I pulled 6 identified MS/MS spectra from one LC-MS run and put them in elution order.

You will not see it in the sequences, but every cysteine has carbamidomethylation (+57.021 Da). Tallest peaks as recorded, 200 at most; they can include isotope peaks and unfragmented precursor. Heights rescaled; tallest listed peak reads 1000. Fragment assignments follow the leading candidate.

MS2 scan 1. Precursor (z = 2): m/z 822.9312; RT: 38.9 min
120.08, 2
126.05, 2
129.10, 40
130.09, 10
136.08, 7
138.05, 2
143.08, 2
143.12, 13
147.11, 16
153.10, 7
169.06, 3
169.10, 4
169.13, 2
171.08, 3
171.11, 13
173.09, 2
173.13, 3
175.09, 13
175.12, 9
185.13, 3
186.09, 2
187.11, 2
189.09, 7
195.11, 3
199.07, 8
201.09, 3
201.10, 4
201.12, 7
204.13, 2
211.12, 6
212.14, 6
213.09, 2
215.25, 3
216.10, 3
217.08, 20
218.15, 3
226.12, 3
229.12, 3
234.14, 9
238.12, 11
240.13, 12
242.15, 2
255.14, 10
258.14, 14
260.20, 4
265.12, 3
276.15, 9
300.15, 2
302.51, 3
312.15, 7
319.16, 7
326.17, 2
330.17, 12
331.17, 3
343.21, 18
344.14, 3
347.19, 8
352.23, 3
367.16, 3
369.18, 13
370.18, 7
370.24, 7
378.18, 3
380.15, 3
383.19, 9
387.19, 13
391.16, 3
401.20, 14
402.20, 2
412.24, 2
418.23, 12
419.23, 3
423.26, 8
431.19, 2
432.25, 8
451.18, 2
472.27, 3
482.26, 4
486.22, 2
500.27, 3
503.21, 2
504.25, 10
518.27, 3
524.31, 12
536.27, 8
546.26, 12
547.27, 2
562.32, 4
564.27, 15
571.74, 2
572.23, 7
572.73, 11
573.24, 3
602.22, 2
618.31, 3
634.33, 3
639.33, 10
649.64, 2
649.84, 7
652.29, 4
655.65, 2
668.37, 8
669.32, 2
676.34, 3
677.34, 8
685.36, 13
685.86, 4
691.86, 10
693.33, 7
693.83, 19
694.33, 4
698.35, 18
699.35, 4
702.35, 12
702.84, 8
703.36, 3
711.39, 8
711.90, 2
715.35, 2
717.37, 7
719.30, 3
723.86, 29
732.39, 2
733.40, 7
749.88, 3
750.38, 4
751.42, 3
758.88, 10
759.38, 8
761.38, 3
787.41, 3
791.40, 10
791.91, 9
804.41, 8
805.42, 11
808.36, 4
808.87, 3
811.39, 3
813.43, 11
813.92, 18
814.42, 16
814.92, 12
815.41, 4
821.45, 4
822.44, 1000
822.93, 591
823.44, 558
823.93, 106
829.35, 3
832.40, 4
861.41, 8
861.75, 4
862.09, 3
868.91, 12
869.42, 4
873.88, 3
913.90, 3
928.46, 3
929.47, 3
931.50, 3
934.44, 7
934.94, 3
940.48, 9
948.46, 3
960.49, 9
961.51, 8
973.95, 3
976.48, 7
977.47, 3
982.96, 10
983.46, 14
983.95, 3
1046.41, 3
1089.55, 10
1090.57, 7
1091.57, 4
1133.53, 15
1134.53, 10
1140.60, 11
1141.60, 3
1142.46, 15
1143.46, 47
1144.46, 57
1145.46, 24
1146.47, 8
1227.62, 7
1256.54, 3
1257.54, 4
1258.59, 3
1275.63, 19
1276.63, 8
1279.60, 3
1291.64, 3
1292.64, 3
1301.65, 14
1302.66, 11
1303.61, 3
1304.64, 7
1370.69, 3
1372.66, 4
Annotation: y1 (147.11), y2 (276.15), y3 (347.19), y4 (418.23), y5 (547.27), y6 (618.31), y7 (717.37), y8 (832.40), y9 (960.49), y10 (1089.55), y11 (1275.63), y12++ (702.35), y13++ (758.88), b3 (370.24), b5 (685.36), b10 (1227.62), b11++ (649.84), b13++ (749.88), y1-H2O (129.10), y1-NH3 (130.09), y2-H2O (258.14), y3-NH3 (330.17), y4-NH3 (401.20), y10-H2O++ (536.27), y11-NH3 (1258.59), y12-H2O++ (693.33), y12-NH3++ (693.83), y13-NH3++ (750.38), b3-H2O (352.23), precursor-H2O++ (813.92), precursor++ (822.93), internal-VAE (300.15), y3-NH3 isotope (331.17), y4-NH3 isotope (402.20), y4 isotope (419.23), y12-NH3++ isotope (694.33), y13++ isotope (759.38), precursor-H2O++ isotope (814.42), precursor-H2O++ 2nd isotope (814.92), y11 isotope (1276.63)
Suggested sequence: KLQWEKDVAEAAEK, confident
PTMs: none
Theoretical neutral mass: 1643.8519 Da
Precursor mass error: -2.5 ppm
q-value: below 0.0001
From protein: Eukaryotic translation initiation factor 3 subunit A (100116055, A0A7M7GFH7)

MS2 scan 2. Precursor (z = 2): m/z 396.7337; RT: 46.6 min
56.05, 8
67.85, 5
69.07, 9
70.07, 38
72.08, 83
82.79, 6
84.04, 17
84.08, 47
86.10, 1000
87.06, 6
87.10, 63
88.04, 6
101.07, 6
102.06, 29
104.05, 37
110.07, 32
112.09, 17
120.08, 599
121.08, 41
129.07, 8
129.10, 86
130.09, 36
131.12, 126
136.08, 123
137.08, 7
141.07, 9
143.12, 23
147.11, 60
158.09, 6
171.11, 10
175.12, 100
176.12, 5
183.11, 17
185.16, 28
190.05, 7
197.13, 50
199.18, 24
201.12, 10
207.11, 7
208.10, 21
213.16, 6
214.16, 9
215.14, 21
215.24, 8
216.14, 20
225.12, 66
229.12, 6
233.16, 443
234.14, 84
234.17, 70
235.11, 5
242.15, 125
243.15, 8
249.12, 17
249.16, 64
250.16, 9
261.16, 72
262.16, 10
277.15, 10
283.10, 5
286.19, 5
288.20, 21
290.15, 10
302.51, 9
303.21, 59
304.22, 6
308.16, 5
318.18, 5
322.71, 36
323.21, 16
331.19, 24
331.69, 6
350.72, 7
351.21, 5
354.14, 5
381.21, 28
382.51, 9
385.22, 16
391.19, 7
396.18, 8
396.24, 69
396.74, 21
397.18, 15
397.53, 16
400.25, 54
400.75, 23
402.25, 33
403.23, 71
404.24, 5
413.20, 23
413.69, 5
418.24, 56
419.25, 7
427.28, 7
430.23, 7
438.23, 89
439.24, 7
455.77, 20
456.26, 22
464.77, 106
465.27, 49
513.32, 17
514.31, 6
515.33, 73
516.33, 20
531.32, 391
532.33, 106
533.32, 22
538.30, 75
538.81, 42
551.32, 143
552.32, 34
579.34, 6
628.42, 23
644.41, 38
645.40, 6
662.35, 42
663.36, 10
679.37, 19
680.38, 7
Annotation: y1 (147.11), y2 (234.14), y3 (381.21), y4 (438.23), y5 (551.32), y6 (679.37), b2 (242.15), y1-H2O (129.10), y1-NH3 (130.09), y2-H2O (216.14), y6-NH3 (662.35), y6-H2O++ (331.19), b2-NH3 (225.12), a2 (214.16), internal-LG-CO (143.12), internal-LG (171.11), internal-FS-CO (207.11), internal-FS (235.11), internal-LGF (318.18), Imm-Q-NH3 (84.04), Imm-K-NH3 (84.08), Imm-L/I (86.10), Imm-Q (101.07), Imm-F (120.08), Imm-L/I isotope (87.10), Imm-F isotope (121.08), b2 isotope (243.15), y6-H2O++ isotope (331.69), y4 isotope (439.24), y5 isotope (552.32), y6 isotope (680.38)
Suggested sequence: LQLGFSK, confident
PTMs: none
Theoretical neutral mass: 791.4541 Da
Precursor mass error: -1.6 ppm
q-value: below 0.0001

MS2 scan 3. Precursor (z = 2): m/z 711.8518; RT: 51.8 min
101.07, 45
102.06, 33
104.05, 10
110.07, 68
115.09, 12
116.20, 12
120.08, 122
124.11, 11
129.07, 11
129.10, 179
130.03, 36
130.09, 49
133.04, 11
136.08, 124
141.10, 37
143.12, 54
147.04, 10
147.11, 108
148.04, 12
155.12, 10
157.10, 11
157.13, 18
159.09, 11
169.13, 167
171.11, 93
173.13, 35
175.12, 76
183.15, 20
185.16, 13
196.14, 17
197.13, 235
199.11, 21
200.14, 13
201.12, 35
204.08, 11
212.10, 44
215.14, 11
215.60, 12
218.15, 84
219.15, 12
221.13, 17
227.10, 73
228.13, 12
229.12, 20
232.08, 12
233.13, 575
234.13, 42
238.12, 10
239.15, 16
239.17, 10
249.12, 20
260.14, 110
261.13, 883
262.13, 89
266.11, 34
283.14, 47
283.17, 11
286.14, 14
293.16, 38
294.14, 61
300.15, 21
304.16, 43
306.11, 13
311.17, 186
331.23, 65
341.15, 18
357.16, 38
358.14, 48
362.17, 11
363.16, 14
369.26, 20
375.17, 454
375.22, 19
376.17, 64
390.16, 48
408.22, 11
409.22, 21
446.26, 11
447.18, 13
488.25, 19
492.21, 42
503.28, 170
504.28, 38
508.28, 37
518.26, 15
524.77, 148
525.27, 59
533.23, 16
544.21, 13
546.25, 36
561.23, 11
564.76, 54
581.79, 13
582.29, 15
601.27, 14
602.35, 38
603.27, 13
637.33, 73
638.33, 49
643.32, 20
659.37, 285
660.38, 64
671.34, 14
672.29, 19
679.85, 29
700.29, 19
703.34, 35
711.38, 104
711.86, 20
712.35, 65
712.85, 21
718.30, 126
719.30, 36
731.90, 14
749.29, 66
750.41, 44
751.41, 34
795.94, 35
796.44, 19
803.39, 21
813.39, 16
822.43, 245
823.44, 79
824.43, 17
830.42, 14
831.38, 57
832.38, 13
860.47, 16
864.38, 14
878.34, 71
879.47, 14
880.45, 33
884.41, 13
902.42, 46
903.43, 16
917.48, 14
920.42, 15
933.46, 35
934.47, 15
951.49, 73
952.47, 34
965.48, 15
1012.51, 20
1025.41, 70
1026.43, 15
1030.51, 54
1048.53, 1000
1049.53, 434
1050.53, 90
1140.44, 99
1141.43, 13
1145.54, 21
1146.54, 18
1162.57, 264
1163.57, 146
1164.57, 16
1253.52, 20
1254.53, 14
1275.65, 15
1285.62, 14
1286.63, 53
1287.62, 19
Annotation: y1 (147.11), y2 (218.15), y3 (331.23), y4 (446.26), y5 (503.28), y6 (602.35), y7 (659.37), y8 (822.43), y9 (951.49), y10 (1048.53), y10++ (524.77), y11 (1162.57), y11++ (581.79), y12 (1275.65), b2 (261.13), b3 (375.17), b5 (601.27), b8 (920.42), y1-H2O (129.10), y1-NH3 (130.09), y2-H2O (200.14), y2-NH3 (201.12), y9-H2O (933.46), y10-H2O (1030.51), y11-NH3 (1145.54), b2-CH4SO (197.13), b3-CH4SO (311.17), b3-H2O (357.16), b3-NH3 (358.14), b4-CH4SO (408.22), a2 (233.13), precursor-CH4SO++ (679.85), precursor-NH3++ (703.34), internal-GV (157.10), internal-PE-CO (199.11), internal-NP (212.10), internal-PE (227.10), internal-LN (228.13), internal-DI (229.12), internal-GDI (286.14), internal-DIA (300.15), internal-NPE (341.15), internal-PEY (390.16), internal-PEYG (447.18), internal-PEYGV (546.25), internal-PEYGVG (603.27), Imm-E (102.06), Imm-M (104.05), Imm-Y (136.08), y2 isotope (219.15), a2 isotope (234.13), b2 isotope (262.13), b3 isotope (376.17), y5 isotope (504.28), y10++ isotope (525.27), y11++ isotope (582.29), y8 isotope (823.44), y8 2nd isotope (824.43), y9-H2O isotope (934.47), y10 isotope (1049.53), y10 2nd isotope (1050.53), y11-NH3 isotope (1146.54), y11 isotope (1163.57), y11 2nd isotope (1164.57)
Suggested sequence: M[Oxidation]LNPEYGVGDIAK, confident
PTMs: oxidation on M1
Theoretical neutral mass: 1421.6861 Da
Precursor mass error: +2.1 ppm
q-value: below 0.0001

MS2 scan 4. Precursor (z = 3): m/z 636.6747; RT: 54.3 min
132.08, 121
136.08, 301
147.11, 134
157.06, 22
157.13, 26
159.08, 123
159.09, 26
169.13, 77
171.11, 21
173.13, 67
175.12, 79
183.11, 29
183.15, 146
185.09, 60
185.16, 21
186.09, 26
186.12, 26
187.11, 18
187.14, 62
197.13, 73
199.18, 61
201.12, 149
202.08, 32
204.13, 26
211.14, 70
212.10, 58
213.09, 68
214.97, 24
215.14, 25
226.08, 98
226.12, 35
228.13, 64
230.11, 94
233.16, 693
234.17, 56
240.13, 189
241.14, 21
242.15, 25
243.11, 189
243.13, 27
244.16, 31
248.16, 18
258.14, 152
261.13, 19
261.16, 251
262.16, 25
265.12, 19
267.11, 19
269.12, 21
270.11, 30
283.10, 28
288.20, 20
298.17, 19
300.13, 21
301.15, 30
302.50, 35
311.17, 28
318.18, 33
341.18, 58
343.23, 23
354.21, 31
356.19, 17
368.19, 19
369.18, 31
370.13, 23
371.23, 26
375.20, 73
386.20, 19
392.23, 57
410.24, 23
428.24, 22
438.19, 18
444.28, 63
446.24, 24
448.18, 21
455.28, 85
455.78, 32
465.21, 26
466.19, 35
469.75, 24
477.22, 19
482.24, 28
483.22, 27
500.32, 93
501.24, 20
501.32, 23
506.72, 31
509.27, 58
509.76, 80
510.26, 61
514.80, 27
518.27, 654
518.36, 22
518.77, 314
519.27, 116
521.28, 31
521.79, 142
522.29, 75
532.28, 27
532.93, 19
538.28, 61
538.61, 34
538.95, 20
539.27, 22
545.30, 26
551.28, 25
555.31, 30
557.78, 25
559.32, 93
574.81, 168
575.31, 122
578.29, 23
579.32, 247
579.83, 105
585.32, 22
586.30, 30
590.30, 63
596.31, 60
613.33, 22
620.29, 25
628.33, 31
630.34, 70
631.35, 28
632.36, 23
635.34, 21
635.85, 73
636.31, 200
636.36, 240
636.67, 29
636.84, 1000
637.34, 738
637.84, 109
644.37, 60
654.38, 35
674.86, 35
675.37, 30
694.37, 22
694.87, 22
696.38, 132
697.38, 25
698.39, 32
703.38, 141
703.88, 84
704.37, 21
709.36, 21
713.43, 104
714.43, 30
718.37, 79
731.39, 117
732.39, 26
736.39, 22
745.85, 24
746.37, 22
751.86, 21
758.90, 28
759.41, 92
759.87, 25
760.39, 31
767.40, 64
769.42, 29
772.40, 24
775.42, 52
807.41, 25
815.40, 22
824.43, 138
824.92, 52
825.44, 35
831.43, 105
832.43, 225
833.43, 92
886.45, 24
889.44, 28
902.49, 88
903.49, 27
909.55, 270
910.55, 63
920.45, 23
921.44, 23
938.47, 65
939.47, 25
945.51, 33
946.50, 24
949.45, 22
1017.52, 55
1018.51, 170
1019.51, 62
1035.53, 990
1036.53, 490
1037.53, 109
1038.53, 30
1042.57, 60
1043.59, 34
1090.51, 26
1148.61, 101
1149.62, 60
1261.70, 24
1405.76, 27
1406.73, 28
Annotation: y1 (147.11), y2 (204.13), y3 (318.18), y4 (446.24), y5 (559.32), y6 (696.38), y7 (767.40), y8 (824.43), y9 (938.47), y10 (1035.53), y10++ (518.27), y11 (1148.61), y11++ (574.81), y12 (1261.70), y13++ (674.86), y14 (1405.76), y14++ (703.38), b2 (261.16), b3 (375.20), b7 (760.39), y2-H2O (186.12), y2-NH3 (187.11), y3-NH3 (301.15), y8-NH3 (807.41), y10-NH3 (1018.51), y10-NH3++ (509.76), y14-H2O++ (694.37), y14-NH3++ (694.87), y15-NH3++ (758.90), a2 (233.16), precursor+++ (636.67), internal-SL-CO (173.13), internal-SL-H2O (183.11), internal-LP-CO (183.15), internal-QG (186.09), internal-SL (201.12), internal-LP (211.14), internal-PN (212.10), internal-LN (228.13), internal-GSL-H2O (240.13), internal-LQ (242.15), internal-NQ (243.11), internal-GSL (258.14), internal-PNG (269.12), internal-NQG (300.13), internal-LNQ (356.19), internal-QGSL (386.20), internal-PNGAHL (590.30), a2 isotope (234.17), internal-GSL-H2O isotope (241.14), b2 isotope (262.16), y10-NH3++ isotope (510.26), y10++ isotope (518.77), y10++ 2nd isotope (519.27), y11++ isotope (575.31), y13++ isotope (675.37), y6 isotope (697.38), y14++ isotope (703.88), y14++ 2nd isotope (704.37), y8 isotope (825.44), y9 isotope (939.47), y10-NH3 isotope (1019.51), y10 isotope (1036.53), y10 2nd isotope (1037.53), y10 3rd isotope (1038.53), y11 isotope (1149.62)
Suggested sequence: FLNQGSLLPNGAHLQNGK, confident
PTMs: none
Theoretical neutral mass: 1907.0013 Da
Precursor mass error: +0.5 ppm
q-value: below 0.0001

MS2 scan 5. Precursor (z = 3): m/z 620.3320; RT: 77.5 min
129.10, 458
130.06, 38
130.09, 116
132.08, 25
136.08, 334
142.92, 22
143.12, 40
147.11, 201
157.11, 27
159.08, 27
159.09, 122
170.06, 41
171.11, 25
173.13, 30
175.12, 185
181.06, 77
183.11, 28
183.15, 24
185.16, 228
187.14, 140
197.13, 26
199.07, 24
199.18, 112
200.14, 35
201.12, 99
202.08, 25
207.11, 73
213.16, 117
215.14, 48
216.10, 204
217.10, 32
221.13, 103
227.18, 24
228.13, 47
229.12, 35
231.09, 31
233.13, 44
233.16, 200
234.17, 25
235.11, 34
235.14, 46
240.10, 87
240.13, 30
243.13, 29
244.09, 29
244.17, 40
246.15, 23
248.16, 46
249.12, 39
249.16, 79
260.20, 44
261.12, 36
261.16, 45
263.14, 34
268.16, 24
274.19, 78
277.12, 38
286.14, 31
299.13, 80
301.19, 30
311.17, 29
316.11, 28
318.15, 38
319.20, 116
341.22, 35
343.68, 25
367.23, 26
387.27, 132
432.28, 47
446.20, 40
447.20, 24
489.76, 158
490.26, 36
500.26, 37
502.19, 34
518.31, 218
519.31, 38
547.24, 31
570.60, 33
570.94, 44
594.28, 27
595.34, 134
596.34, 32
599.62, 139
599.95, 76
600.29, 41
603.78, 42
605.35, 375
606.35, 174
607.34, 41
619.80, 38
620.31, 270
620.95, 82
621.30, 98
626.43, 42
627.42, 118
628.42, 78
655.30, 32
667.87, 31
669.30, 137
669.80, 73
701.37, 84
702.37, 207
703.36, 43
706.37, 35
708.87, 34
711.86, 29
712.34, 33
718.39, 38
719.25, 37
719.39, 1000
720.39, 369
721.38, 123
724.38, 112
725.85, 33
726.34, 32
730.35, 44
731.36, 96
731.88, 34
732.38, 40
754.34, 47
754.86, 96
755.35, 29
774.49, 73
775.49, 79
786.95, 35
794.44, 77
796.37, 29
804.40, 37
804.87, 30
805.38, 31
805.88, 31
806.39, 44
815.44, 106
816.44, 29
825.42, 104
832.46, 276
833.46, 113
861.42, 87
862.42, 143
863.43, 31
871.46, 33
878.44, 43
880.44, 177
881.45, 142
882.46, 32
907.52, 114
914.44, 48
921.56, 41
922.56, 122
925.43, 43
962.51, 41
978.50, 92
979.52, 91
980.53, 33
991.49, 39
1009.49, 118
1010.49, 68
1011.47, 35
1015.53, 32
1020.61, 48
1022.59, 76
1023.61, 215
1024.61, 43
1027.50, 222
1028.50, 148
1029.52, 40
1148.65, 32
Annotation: y1 (175.12), y2 (274.19), y3 (387.27), y4 (518.31), y5 (605.35), y6 (719.39), y7 (832.46), y8 (979.52), b6 (706.37), b8 (880.44), b9 (1027.50), y6-H2O (701.37), y6-NH3 (702.37), y7-NH3 (815.44), y8-NH3 (962.51), b4-NH3++ (228.13), b8-H2O (862.42), b9-H2O (1009.49), y5 isotope (606.35), y6 isotope (720.39), y7-NH3 isotope (816.44), y7 isotope (833.46), y8 isotope (980.53), b9-H2O isotope (1010.49), b9 isotope (1028.50)
Suggested sequence: IKTEFSSSFINSMLVR, confident
PTMs: none
Theoretical neutral mass: 1857.9659 Da
Precursor mass error: +4.5 ppm
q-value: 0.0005

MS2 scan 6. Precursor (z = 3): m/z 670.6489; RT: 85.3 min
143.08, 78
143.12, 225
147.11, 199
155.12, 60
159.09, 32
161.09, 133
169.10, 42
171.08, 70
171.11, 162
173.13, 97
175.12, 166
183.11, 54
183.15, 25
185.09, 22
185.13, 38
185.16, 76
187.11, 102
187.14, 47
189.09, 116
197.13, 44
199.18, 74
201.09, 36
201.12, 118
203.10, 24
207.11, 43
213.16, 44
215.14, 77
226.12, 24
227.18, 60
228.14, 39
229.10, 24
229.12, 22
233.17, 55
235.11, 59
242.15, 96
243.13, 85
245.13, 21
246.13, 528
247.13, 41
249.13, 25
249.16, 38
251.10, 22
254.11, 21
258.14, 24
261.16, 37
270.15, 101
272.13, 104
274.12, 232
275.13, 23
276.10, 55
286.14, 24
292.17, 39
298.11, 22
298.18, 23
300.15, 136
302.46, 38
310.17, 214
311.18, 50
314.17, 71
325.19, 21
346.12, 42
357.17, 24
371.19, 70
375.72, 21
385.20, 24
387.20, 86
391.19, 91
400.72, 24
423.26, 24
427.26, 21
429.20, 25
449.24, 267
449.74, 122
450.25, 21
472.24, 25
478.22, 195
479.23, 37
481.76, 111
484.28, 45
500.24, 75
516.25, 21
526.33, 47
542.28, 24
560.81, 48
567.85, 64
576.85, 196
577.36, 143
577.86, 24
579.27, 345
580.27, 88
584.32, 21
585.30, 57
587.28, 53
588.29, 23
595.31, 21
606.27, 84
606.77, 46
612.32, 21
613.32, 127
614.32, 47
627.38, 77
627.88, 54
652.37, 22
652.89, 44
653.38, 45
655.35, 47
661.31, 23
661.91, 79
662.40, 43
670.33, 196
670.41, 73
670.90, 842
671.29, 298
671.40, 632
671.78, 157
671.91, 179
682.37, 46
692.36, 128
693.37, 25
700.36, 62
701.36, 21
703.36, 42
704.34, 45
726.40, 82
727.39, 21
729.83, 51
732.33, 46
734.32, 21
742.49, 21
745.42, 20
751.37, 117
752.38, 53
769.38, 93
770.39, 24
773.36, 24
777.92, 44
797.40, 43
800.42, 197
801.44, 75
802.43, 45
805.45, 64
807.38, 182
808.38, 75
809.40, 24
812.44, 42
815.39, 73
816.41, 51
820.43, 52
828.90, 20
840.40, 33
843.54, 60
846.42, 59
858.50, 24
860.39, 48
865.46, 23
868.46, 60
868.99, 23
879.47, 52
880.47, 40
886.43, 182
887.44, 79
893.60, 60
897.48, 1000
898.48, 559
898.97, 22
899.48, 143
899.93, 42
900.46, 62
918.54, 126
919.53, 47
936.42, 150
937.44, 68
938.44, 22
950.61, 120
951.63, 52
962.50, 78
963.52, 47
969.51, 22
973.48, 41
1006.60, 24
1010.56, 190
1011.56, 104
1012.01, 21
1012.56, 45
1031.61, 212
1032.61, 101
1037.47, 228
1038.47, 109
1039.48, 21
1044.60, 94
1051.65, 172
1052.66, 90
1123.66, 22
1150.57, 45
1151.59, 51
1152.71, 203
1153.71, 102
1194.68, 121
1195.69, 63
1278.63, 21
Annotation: y1 (175.12), y3 (391.19), y4 (478.22), y5 (579.27), y6 (692.36), y7 (807.38), y8 (936.42), y9 (1037.47), y10 (1150.57), y11 (1278.63), b2 (171.11), b3 (300.15), b4 (371.19), b6 (585.30), b7 (732.33), b8 (860.39), b9 (973.48), y12-H2O++ (704.34), a2 (143.12), internal-ADV (286.14), internal-LEA (314.17), internal-TED (346.12), internal-QLTE (472.24), y4 isotope (479.23), y5 isotope (580.27), y7 isotope (808.38), y9 isotope (1038.47), y9 2nd isotope (1039.48), y10 isotope (1151.59)
Suggested sequence: GLEADVM[Oxidation]QLTEDLTSSER, confident
PTMs: oxidation on M7
Theoretical neutral mass: 2008.9259 Da
Precursor mass error: -0.5 ppm
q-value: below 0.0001
Likely interfering peptide: CLIEALDAILPPSRPTDK, charge 3, m/z 670.36; its peaks: y1 (147.11), b2 (274.12), b3 (387.20), b4 (516.25), b5 (587.28), y7 (800.42), b8 (886.43), y8 (897.48), y9 (1010.56), y11 (1194.68)

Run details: The biological material was derived from Nasonia vitripennis. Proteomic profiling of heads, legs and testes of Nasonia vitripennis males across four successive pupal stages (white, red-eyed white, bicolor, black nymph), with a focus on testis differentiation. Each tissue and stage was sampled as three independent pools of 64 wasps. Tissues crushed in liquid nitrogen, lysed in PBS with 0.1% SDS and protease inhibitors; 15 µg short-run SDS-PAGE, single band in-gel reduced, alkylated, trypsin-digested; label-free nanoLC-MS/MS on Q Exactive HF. Proteins were subjected to digestion with trypsin. Recorded on Q Exactive HF.